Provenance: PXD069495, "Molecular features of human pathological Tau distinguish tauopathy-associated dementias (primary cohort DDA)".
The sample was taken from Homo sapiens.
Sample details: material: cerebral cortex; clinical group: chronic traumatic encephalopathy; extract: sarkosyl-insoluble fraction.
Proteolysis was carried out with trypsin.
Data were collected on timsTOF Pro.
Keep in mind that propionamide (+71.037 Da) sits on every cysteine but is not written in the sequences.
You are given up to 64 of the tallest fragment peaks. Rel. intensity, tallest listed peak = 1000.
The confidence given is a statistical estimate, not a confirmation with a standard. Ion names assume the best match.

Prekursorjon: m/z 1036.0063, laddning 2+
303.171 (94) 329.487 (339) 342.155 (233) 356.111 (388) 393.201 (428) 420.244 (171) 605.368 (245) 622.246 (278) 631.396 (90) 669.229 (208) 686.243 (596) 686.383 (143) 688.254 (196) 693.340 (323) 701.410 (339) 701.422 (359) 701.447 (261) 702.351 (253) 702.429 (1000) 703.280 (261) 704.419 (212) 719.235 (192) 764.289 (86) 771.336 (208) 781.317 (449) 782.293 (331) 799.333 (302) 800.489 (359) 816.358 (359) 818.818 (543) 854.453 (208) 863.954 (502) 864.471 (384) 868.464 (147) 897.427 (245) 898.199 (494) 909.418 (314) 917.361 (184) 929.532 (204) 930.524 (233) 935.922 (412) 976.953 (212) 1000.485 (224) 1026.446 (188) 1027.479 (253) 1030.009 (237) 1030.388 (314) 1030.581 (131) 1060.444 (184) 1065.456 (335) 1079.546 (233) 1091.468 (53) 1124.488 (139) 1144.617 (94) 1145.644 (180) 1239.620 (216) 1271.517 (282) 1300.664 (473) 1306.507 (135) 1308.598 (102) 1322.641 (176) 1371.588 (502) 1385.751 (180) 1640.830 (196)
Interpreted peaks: 420.244: y4, 669.229: b6-NH3, 686.243: b6, 701.422: y7, 771.336: a7, 781.317: b7-H2O, 782.293: b7-NH3, 799.333: b7, 800.489: y8, 854.453: y16-H2O++, 929.532: y9, 1027.479: precursor-NH3++, 1030.581: y10, 1124.488: b10-H2O, 1144.617: y11, 1271.517: b11, 1385.751: y13
Assignment: [Formyl]-AMDPQDLQNTEVPIATTAK 25%; other 75%
Measured neutral mass: 2069.998 Da